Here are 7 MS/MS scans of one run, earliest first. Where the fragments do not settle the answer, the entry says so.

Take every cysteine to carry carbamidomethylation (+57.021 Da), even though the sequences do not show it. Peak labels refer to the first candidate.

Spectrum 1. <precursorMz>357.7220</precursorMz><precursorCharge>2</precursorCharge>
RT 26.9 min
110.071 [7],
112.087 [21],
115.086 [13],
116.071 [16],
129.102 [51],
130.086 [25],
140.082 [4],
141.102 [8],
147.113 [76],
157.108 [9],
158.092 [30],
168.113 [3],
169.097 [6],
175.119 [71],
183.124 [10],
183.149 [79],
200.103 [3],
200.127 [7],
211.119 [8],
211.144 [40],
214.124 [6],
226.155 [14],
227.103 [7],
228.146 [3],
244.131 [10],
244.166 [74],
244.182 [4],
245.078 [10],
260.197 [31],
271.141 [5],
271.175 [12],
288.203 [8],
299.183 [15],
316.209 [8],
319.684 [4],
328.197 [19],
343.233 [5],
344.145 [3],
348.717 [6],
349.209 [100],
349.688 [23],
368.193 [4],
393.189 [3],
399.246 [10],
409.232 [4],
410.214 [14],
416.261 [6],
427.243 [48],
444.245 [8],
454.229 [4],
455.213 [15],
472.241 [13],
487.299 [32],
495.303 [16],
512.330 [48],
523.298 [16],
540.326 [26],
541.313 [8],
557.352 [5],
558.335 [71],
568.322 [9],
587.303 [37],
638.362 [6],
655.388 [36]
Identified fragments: none
Best candidate: unknown

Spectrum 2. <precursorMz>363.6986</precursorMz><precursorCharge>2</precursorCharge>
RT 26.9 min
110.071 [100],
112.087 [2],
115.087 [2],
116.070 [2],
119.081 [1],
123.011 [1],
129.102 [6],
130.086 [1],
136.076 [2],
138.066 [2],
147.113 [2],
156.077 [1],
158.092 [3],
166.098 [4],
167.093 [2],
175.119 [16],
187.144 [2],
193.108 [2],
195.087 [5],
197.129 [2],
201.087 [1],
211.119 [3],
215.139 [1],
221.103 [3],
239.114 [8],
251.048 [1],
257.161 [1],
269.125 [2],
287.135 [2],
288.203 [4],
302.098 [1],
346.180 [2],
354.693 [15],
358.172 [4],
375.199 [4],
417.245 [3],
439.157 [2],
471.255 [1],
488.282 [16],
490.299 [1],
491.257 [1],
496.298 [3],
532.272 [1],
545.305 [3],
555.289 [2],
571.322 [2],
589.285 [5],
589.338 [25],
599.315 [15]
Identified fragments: none
Best candidate: no peptide assigned

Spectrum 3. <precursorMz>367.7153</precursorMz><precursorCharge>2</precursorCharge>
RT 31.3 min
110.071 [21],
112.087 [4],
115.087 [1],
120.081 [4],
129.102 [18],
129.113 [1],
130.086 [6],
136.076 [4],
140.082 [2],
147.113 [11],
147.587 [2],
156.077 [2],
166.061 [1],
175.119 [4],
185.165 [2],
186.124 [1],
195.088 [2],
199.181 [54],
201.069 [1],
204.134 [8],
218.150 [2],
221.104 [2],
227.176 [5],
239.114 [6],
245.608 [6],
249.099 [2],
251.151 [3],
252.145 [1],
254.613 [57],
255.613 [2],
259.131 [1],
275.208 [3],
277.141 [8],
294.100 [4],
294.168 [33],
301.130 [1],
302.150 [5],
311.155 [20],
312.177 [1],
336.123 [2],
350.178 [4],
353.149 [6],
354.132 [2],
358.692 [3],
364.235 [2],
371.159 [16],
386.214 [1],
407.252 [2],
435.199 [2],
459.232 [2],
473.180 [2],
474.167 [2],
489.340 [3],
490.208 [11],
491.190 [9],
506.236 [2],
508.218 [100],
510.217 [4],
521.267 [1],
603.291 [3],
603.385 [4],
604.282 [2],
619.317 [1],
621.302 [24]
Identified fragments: none
Best candidate: unknown

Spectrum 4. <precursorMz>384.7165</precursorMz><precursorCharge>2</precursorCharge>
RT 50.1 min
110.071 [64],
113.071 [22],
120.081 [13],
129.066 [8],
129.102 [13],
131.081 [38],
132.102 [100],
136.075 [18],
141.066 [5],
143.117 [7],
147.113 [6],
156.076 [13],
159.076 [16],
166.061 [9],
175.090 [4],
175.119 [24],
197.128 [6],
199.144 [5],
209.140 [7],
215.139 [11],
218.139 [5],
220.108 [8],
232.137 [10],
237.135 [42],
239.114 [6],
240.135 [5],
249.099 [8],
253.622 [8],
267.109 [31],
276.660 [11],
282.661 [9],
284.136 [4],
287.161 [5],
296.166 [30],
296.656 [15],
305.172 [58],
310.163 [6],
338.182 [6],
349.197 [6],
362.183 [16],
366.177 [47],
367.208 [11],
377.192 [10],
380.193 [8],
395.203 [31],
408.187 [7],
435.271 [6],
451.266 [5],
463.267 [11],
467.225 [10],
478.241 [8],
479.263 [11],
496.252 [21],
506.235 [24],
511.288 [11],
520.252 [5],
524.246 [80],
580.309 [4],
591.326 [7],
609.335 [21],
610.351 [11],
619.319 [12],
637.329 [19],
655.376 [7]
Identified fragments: none
Best candidate: not identified

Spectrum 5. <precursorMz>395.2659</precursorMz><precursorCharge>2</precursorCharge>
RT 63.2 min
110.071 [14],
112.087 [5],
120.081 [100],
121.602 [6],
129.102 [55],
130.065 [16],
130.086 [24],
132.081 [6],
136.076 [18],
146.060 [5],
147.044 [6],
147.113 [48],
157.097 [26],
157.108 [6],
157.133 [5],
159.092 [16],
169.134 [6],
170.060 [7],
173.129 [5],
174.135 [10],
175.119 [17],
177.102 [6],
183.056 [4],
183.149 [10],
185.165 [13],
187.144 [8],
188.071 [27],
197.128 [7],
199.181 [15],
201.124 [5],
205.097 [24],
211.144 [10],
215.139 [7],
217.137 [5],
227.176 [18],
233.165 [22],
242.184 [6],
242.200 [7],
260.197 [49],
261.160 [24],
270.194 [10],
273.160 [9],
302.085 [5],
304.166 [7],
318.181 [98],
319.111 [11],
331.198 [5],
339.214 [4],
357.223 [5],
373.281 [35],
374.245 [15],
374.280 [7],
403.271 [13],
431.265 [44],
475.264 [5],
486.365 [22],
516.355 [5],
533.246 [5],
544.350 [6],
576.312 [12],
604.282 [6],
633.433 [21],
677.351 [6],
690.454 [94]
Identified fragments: 147.113 is y1, 260.197 is y2, 373.281 is y3, 486.365 is y4, 633.433 is y5, 690.454 is y6, 157.097 is b2, 304.166 is b3, 130.086 is y1-17, 242.184 is y2-18, 129.102 is a2, 177.102 is GF-28 internal, 199.181 is II-28 internal, 205.097 is GF internal, 227.176 is II internal, 233.165 is FI-28 internal, 261.160 is FI internal, 318.181 is GFI internal, 374.245 is FII internal, 431.265 is GFII internal, 120.081 is Imm-F
Best candidate: VGFIILK
Chance of being right: 95%

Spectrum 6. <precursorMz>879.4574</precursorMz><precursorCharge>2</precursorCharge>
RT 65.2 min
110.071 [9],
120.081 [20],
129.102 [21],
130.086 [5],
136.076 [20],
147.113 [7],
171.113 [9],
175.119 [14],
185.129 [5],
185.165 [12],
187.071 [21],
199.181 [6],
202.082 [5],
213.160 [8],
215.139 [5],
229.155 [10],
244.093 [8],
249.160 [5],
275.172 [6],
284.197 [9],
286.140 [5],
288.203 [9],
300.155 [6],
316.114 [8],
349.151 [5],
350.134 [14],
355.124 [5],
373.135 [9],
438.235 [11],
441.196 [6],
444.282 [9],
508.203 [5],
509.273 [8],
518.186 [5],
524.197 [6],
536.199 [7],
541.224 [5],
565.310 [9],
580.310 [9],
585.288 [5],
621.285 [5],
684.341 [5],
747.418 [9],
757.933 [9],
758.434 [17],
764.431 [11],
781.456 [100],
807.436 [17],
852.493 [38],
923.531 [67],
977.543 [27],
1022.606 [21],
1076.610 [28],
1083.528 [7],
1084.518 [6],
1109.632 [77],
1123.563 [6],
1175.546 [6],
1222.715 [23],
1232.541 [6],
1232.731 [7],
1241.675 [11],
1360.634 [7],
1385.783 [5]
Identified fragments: none
Best candidate: no peptide assigned

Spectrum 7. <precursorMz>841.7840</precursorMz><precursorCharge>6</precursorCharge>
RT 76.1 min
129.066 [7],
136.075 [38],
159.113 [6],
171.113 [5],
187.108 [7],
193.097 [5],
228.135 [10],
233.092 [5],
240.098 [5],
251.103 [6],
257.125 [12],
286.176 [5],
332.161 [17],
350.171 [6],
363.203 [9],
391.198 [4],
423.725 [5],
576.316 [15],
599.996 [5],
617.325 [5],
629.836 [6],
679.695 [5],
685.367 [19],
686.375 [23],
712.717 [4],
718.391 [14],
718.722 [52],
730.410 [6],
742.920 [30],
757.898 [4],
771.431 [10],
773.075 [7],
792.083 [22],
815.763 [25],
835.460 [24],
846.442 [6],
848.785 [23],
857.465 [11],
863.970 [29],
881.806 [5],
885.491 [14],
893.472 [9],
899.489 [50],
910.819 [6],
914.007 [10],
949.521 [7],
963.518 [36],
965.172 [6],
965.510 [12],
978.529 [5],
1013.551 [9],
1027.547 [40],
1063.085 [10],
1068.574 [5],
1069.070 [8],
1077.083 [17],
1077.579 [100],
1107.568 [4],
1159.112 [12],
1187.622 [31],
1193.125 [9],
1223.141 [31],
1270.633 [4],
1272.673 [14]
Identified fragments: none
Best candidate: no confident match

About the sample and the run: Enzyme: trypsin. Mass spectrometer: Orbitrap Exploris 480. Fragmentation method: HCD.